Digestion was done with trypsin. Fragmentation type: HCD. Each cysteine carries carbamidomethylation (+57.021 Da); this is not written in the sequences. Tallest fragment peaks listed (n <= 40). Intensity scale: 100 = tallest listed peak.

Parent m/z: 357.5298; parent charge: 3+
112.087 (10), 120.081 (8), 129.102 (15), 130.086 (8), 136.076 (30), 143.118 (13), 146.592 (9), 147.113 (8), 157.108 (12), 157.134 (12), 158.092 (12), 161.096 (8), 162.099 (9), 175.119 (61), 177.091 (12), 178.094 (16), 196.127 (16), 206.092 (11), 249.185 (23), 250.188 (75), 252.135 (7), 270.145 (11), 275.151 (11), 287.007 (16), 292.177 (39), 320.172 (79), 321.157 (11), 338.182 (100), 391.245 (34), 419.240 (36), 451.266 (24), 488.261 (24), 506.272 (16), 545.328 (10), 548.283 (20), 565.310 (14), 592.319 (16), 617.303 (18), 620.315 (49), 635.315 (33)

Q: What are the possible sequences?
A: RYVSNIYR, 0.99

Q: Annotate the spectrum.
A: 112.087: R-NH3 immonium, 136.076: Y immonium, 157.108: y1-H2O, 158.092: y1-NH3, 175.119: y1, 292.177: a2, 320.172: b2, 321.157: y2-NH3, 338.182: y2, 391.245: a3, 419.240: b3, 451.266: y3, 488.261: b4-H2O, 506.272: b4, 548.283: y4-NH3, 565.310: y4, 592.319: a5, 620.315: b5, 635.315: y5-NH3

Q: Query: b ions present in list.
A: b2, b3, b4 and b5.